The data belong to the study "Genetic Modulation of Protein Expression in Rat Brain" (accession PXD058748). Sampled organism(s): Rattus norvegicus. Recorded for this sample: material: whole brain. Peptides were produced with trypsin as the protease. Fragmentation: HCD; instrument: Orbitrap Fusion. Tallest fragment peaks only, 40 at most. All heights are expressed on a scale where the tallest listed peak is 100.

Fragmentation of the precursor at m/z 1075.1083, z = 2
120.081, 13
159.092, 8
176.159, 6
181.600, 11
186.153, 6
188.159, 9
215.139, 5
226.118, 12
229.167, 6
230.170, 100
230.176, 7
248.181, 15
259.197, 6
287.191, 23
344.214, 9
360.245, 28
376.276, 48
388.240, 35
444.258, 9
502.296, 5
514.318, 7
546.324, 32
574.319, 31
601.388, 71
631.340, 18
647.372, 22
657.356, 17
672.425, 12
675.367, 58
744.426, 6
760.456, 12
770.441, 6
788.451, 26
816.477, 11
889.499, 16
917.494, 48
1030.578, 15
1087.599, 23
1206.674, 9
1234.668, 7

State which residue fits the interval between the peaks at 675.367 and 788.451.
The gap comes to 113.084. The residue that fits is leucine or isoleucine (L/I), residue mass 113.084.

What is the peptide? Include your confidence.
[+229.1629]-GTWTLELGFVGSAPQK[+229.1629]
Certainty: almost certain, 99%

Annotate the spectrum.
376.276  y1
601.388  y3
672.425  y4
816.477  y6
287.191  b1
388.240  b2
574.319  b3
675.367  b4
788.451  b5
917.494  b6
1030.578  b7
1087.599  b8
1234.668  b9
657.356  b4-18
770.441  b5-18
259.197  a1
360.245  a2
546.324  a3
647.372  a4
760.456  a5
889.499  a6
1206.674  a9
215.139  internal-TL
226.118  internal-PQ
120.081  imm F
159.092  imm W
230.170  whole tag